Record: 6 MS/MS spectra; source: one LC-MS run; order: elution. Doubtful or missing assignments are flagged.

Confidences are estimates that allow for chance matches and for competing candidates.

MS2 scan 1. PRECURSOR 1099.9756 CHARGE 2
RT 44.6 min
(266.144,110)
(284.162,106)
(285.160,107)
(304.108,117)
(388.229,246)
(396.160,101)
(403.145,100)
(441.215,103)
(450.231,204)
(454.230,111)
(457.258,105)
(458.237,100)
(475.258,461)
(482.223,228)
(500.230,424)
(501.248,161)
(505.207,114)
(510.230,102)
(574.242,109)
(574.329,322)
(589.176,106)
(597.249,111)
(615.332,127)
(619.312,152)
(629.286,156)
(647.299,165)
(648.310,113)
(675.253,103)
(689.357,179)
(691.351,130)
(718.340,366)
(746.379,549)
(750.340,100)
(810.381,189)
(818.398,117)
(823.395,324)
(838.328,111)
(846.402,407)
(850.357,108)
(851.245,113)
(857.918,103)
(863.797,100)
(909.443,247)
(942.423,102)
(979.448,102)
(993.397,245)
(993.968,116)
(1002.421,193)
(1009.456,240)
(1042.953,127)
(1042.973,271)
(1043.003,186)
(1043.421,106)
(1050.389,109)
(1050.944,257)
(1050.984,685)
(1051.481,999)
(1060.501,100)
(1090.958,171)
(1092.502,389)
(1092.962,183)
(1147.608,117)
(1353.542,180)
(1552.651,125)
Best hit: PVSTDFAQYNS[Phospho]YGDVSGGVR
Confidence in the match: 0.99
Alternative assignments: none found
PTMs: phosphorylation on S11
Taxon: Homo sapiens
Peak annotations:
(266.144,110) <?>
(284.162,106) <b3>
(285.160,107) <?>
(304.108,117) <?>
(388.229,246) <y4>
(396.160,101) <?>
(403.145,100) <?>
(441.215,103) <?>
(450.231,204) <?>
(454.230,111) <?>
(457.258,105) <y5-H2O>
(458.237,100) <y5-NH3>
(475.258,461) <y5>
(482.223,228) <b5-H2O>
(500.230,424) <b5>
(501.248,161) <?>
(505.207,114) <?>
(510.230,102) <int. FAQY>
(574.242,109) <?>
(574.329,322) <y6>
(589.176,106) <?>
(597.249,111) <?>
(615.332,127) <?>
(619.312,152) <?>
(629.286,156) <b6-H2O>
(647.299,165) <b6>
(648.310,113) <?>
(675.253,103) <?>
(689.357,179) <y7>
(691.351,130) <?>
(718.340,366) <b7>
(746.379,549) <y8>
(750.340,100) <?>
(810.381,189) <?>
(818.398,117) <a8>
(823.395,324) <?>
(838.328,111) <?>
(846.402,407) <b8>
(850.357,108) <y15++>
(851.245,113) <?>
(857.918,103) <?>
(863.797,100) <?>
(909.443,247) <y9>
(942.423,102) <?>
(979.448,102) <?>
(993.397,245) <y18-NH3++>
(993.968,116) <?>
(1002.421,193) <?>
(1009.456,240) <b9>
(1042.953,127) <y19-NH3++>
(1042.973,271) <?>
(1043.003,186) <?>
(1043.421,106) <?>
(1050.389,109) <?>
(1050.944,257) <?>
(1050.984,685) <parent-H3PO4++>
(1051.481,999) <parent-H3PO4++ iso1>
(1060.501,100) <?>
(1090.958,171) <parent-H2O++>
(1092.502,389) <y11-H3PO4>
(1092.962,183) <?>
(1147.608,117) <?>
(1353.542,180) <y12>
(1552.651,125) <y14>

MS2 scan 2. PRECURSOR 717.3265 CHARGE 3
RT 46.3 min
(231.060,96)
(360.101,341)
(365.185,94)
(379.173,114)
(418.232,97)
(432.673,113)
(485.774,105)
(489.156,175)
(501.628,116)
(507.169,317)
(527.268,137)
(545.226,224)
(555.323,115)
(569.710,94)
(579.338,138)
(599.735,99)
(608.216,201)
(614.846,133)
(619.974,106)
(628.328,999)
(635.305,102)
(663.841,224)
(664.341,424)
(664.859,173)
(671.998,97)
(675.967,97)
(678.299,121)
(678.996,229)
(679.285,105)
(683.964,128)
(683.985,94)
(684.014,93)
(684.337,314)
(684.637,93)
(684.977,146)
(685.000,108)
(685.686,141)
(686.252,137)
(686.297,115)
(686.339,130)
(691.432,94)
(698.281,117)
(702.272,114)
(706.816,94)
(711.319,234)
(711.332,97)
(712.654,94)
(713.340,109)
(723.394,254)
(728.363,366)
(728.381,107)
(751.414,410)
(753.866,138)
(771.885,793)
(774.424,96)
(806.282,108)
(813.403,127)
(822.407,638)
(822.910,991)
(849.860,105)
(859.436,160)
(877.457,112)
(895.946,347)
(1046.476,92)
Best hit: DDEFTSEAPILT[Phospho]PPREPR
Confidence in the match: 0.90
Alternative assignments: none found
PTMs: phosphorylation on T12
Taxon: Homo sapiens
Peak annotations:
(231.060,96) <b2>
(360.101,341) <b3>
(365.185,94) <?>
(379.173,114) <?>
(418.232,97) <?>
(432.673,113) <?>
(485.774,105) <?>
(489.156,175) <b4-H2O>
(501.628,116) <?>
(507.169,317) <b4>
(527.268,137) <?>
(545.226,224) <?>
(555.323,115) <?>
(569.710,94) <?>
(579.338,138) <y10-H3PO4++>
(599.735,99) <?>
(608.216,201) <b5>
(614.846,133) <?>
(619.974,106) <?>
(628.328,999) <y10++>
(635.305,102) <?>
(663.841,224) <y11++>
(664.341,424) <?>
(664.859,173) <?>
(671.998,97) <?>
(675.967,97) <?>
(678.299,121) <?>
(678.996,229) <?>
(679.285,105) <?>
(683.964,128) <?>
(683.985,94) <?>
(684.014,93) <?>
(684.337,314) <?>
(684.637,93) <?>
(684.977,146) <?>
(685.000,108) <?>
(685.686,141) <?>
(686.252,137) <?>
(686.297,115) <?>
(686.339,130) <?>
(691.432,94) <?>
(698.281,117) <?>
(702.272,114) <?>
(706.816,94) <?>
(711.319,234) <?>
(711.332,97) <parent-H2O+++>
(712.654,94) <?>
(713.340,109) <?>
(723.394,254) <?>
(728.363,366) <y12++>
(728.381,107) <?>
(751.414,410) <y6>
(753.866,138) <?>
(771.885,793) <y13++>
(774.424,96) <?>
(806.282,108) <b7-H2O>
(813.403,127) <y14-H2O++>
(822.407,638) <y14++>
(822.910,991) <y14++ iso1>
(849.860,105) <?>
(859.436,160) <?>
(877.457,112) <?>
(895.946,347) <y15++>
(1046.476,92) <?>

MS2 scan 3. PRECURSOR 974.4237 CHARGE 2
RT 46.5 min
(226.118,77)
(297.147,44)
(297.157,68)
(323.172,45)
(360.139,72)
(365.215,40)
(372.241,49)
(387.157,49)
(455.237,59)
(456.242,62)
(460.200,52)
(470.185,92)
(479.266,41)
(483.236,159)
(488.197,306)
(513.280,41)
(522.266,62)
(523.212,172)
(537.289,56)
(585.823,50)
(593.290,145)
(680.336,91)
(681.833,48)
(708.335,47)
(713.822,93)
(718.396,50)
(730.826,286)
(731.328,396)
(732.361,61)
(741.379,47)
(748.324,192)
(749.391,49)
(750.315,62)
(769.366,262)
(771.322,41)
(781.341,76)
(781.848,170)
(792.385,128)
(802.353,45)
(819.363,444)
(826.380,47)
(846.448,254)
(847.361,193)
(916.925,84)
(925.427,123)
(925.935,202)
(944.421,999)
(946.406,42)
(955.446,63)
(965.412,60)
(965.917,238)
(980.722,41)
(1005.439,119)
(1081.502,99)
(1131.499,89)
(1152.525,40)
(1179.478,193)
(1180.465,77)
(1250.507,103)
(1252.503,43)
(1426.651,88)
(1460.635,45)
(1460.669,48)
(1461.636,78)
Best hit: GAEETPLAGS[Phospho]YGAADSFPK
Confidence in the match: 0.90
Alternative assignments: none found
PTMs: phosphorylation on S10
Taxon: Homo sapiens
Peak annotations:
(226.118,77) <?>
(297.147,44) <?>
(297.157,68) <?>
(323.172,45) <?>
(360.139,72) <int. EET>
(365.215,40) <?>
(372.241,49) <?>
(387.157,49) <b4>
(455.237,59) <?>
(456.242,62) <?>
(460.200,52) <a5>
(470.185,92) <b5-H2O>
(479.266,41) <?>
(483.236,159) <?>
(488.197,306) <b5>
(513.280,41) <?>
(522.266,62) <?>
(523.212,172) <?>
(537.289,56) <?>
(585.823,50) <?>
(593.290,145) <y5>
(680.336,91) <b7-H2O>
(681.833,48) <y14-H3PO4++>
(708.335,47) <?>
(713.822,93) <?>
(718.396,50) <?>
(730.826,286) <y14++>
(731.328,396) <y14++ iso1>
(732.361,61) <y15-H3PO4++>
(741.379,47) <a8>
(748.324,192) <?>
(749.391,49) <?>
(750.315,62) <?>
(769.366,262) <b8>
(771.322,41) <?>
(781.341,76) <y15++>
(781.848,170) <?>
(792.385,128) <y8>
(802.353,45) <?>
(819.363,444) <?>
(826.380,47) <b9>
(846.448,254) <?>
(847.361,193) <?>
(916.925,84) <?>
(925.427,123) <parent-H3PO4++>
(925.935,202) <parent-H3PO4++ iso1>
(944.421,999) <?>
(946.406,42) <?>
(955.446,63) <y9>
(965.412,60) <parent-H2O++>
(965.917,238) <parent-NH3++>
(980.722,41) <?>
(1005.439,119) <?>
(1081.502,99) <y11-H3PO4>
(1131.499,89) <?>
(1152.525,40) <y12-H3PO4>
(1179.478,193) <y11>
(1180.465,77) <?>
(1250.507,103) <y12>
(1252.503,43) <?>
(1426.651,88) <?>
(1460.635,45) <y14>
(1460.669,48) <?>
(1461.636,78) <y14 iso1>

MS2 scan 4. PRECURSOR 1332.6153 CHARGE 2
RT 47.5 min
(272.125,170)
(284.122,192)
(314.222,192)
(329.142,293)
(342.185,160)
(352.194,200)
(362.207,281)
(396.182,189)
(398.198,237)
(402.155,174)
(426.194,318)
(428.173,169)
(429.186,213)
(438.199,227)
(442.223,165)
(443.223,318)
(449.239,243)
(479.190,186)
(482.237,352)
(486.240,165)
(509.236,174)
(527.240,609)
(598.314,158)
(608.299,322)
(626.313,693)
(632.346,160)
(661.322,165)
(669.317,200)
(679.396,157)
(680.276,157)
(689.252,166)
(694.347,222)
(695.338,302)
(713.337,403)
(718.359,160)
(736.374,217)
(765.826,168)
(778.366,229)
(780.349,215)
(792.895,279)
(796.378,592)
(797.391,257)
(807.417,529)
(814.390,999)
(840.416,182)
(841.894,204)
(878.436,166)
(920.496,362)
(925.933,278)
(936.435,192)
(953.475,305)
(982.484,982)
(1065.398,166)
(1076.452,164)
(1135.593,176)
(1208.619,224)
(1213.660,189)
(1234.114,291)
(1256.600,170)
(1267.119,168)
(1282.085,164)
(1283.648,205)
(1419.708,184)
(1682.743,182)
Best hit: T[Phospho]PNN[Deamidated]VVSTPAPSPDASQLASSLSSQK
Confidence in the match: 0.30
Alternative assignments: T[Phospho]PN[Deamidated]NVVSTPAPSPDASQLASSLSSQK (confidence 0.30); TPNNVVSTPAPS[Phospho]PDASQLASSLSSQK with an M+1 precursor (confidence 0.20)
Peak annotations for the first candidate:
(272.125,170) <?>
(284.122,192) <int. PDA>
(314.222,192) <?>
(329.142,293) <int. NN[Deamidated]V>
(342.185,160) <?>
(352.194,200) <?>
(362.207,281) <y3>
(396.182,189) <?>
(398.198,237) <?>
(402.155,174) <?>
(426.194,318) <int. PNN[Deamidated]V>
(428.173,169) <?>
(429.186,213) <?>
(438.199,227) <?>
(442.223,165) <?>
(443.223,318) <?>
(449.239,243) <y4>
(479.190,186) <?>
(482.237,352) <?>
(486.240,165) <?>
(509.236,174) <b5-H3PO4>
(527.240,609) <?>
(598.314,158) <?>
(608.299,322) <b6-H3PO4>
(626.313,693) <?>
(632.346,160) <?>
(661.322,165) <y13++>
(669.317,200) <?>
(679.396,157) <?>
(680.276,157) <?>
(689.252,166) <b6-NH3>
(694.347,222) <?>
(695.338,302) <b7-H3PO4>
(713.337,403) <?>
(718.359,160) <y7-H2O>
(736.374,217) <y7>
(765.826,168) <?>
(778.366,229) <?>
(780.349,215) <?>
(792.895,279) <y16-H2O++>
(796.378,592) <b8-H3PO4>
(797.391,257) <?>
(807.417,529) <y8>
(814.390,999) <?>
(840.416,182) <?>
(841.894,204) <?>
(878.436,166) <?>
(920.496,362) <y9>
(925.933,278) <?>
(936.435,192) <?>
(953.475,305) <?>
(982.484,982) <?>
(1065.398,166) <?>
(1076.452,164) <?>
(1135.593,176) <y11>
(1208.619,224) <?>
(1213.660,189) <?>
(1234.114,291) <?>
(1256.600,170) <?>
(1267.119,168) <?>
(1282.085,164) <?>
(1283.648,205) <parent-H3PO4++>
(1419.708,184) <?>
(1682.743,182) <?>

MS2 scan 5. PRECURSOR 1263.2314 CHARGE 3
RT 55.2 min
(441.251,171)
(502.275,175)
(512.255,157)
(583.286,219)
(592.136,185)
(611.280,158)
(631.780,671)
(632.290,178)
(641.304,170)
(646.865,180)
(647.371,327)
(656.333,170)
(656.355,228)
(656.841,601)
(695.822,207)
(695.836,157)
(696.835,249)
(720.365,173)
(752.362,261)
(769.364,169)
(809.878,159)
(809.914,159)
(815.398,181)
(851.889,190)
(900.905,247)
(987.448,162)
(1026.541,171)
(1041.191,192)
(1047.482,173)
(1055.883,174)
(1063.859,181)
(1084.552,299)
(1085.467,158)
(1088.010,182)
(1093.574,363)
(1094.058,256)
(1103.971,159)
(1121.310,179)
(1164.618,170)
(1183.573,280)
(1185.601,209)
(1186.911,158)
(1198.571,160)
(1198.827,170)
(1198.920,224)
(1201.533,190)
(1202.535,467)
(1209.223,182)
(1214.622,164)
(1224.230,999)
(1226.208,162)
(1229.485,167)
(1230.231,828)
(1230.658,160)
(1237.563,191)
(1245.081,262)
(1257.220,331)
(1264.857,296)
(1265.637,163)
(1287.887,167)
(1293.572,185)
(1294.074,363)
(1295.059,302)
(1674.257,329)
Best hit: HNLFEDNM[Oxidation]ALPSES[Phospho]VSSLTDLKPPTGSNQAS[Phospho]PAR with an M+1 precursor
Confidence in the match: 0.15
Alternative assignments: HNLFEDNM[Oxidation]ALPSESVS[Phospho]SLTDLKPPTGSNQAS[Phospho]PAR with an M+1 precursor (confidence 0.10); HNLFEDNM[Oxidation]ALPSESVSS[Phospho]LTDLKPPTGSNQAS[Phospho]PAR with an M+1 precursor (confidence 0.10); HNLFEDNM[Oxidation]ALPS[Phospho]ESVSSLTDLKPPTGSNQAS[Phospho]PAR with an M+1 precursor (confidence 0.05)
Positional isomers that this scan does not fully resolve.
Peak annotations for the first candidate:
(441.251,171) <?>
(502.275,175) <?>
(512.255,157) <b4>
(583.286,219) <?>
(592.136,185) <?>
(611.280,158) <?>
(631.780,671) <y12++>
(632.290,178) <?>
(641.304,170) <b5>
(646.865,180) <?>
(647.371,327) <?>
(656.333,170) <?>
(656.355,228) <?>
(656.841,601) <?>
(695.822,207) <y13++>
(695.836,157) <?>
(696.835,249) <?>
(720.365,173) <?>
(752.362,261) <y14++>
(769.364,169) <?>
(809.878,159) <y15++>
(809.914,159) <?>
(815.398,181) <?>
(851.889,190) <y16-NH3++>
(900.905,247) <?>
(987.448,162) <?>
(1026.541,171) <?>
(1041.191,192) <?>
(1047.482,173) <?>
(1055.883,174) <?>
(1063.859,181) <?>
(1084.552,299) <?>
(1085.467,158) <?>
(1088.010,182) <y21-H3PO4++>
(1093.574,363) <?>
(1094.058,256) <?>
(1103.971,159) <?>
(1121.310,179) <?>
(1164.618,170) <?>
(1183.573,280) <?>
(1185.601,209) <?>
(1186.911,158) <?>
(1198.571,160) <?>
(1198.827,170) <?>
(1198.920,224) <?>
(1201.533,190) <b10>
(1202.535,467) <b10 iso1>
(1209.223,182) <?>
(1214.622,164) <?>
(1224.230,999) <?>
(1226.208,162) <?>
(1229.485,167) <?>
(1230.231,828) <parent-H3PO4+++>
(1230.658,160) <?>
(1237.563,191) <?>
(1245.081,262) <?>
(1257.220,331) <parent-NH3+++>
(1264.857,296) <?>
(1265.637,163) <?>
(1287.887,167) <?>
(1293.572,185) <y24++>
(1294.074,363) <y24++ iso1>
(1295.059,302) <?>
(1674.257,329) <?>

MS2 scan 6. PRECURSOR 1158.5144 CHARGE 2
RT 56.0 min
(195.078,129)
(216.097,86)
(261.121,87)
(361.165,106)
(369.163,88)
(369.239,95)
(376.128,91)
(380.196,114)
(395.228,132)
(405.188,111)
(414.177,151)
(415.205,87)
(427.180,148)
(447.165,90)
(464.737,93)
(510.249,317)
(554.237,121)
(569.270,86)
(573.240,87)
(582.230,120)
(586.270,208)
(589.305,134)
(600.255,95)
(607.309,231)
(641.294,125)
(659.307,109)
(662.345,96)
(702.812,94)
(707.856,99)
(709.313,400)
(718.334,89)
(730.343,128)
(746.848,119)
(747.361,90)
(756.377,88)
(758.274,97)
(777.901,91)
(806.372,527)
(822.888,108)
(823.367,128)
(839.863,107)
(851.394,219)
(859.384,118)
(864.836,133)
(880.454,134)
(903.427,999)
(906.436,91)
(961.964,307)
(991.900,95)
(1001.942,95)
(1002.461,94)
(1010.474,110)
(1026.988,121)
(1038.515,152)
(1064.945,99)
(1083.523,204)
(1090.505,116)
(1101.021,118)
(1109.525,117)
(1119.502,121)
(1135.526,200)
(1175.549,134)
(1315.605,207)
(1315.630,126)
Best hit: GLGC[Carbamidomethyl]QTLGPHNPT[Phospho]PPPSLDMF
Confidence in the match: 0.85
Alternative assignments: none found
PTMs: carbamidomethylation on C4 and phosphorylation on T13
Taxon: Homo sapiens
Peak annotations:
(195.078,129) <?>
(216.097,86) <?>
(261.121,87) <?>
(361.165,106) <?>
(369.163,88) <?>
(369.239,95) <?>
(376.128,91) <int. PT[Phospho]P>
(380.196,114) <?>
(395.228,132) <int. PPSL>
(405.188,111) <?>
(414.177,151) <?>
(415.205,87) <?>
(427.180,148) <?>
(447.165,90) <int. GC[Carbamidomethyl]QT>
(464.737,93) <?>
(510.249,317) <int. PPSLD>
(554.237,121) <?>
(569.270,86) <?>
(573.240,87) <?>
(582.230,120) <?>
(586.270,208) <?>
(589.305,134) <?>
(600.255,95) <b6-NH3>
(607.309,231) <int. PPPSLD>
(641.294,125) <int. PPSLDM>
(659.307,109) <?>
(662.345,96) <?>
(702.812,94) <?>
(707.856,99) <?>
(709.313,400) <y6>
(718.334,89) <?>
(730.343,128) <b7>
(746.848,119) <?>
(747.361,90) <?>
(756.377,88) <?>
(758.274,97) <?>
(777.901,91) <?>
(806.372,527) <y7>
(822.888,108) <?>
(823.367,128) <?>
(839.863,107) <?>
(851.394,219) <?>
(859.384,118) <?>
(864.836,133) <?>
(880.454,134) <?>
(903.427,999) <y8>
(906.436,91) <?>
(961.964,307) <?>
(991.900,95) <?>
(1001.942,95) <b19-NH3++>
(1002.461,94) <?>
(1010.474,110) <?>
(1026.988,121) <b20-H3PO4++>
(1038.515,152) <?>
(1064.945,99) <y19-NH3++>
(1083.523,204) <y10-H3PO4>
(1090.505,116) <?>
(1101.021,118) <?>
(1109.525,117) <parent-H3PO4++>
(1119.502,121) <?>
(1135.526,200) <b11>
(1175.549,134) <?>
(1315.605,207) <?>
(1315.630,126) <b13-H3PO4>

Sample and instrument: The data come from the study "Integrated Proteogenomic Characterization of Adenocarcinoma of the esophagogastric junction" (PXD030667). Species: Homo sapiens. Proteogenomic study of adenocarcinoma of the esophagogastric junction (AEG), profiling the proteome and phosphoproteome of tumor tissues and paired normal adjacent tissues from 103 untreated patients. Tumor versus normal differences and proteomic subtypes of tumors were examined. Cleaved with trypsin. Instrument = autoflex.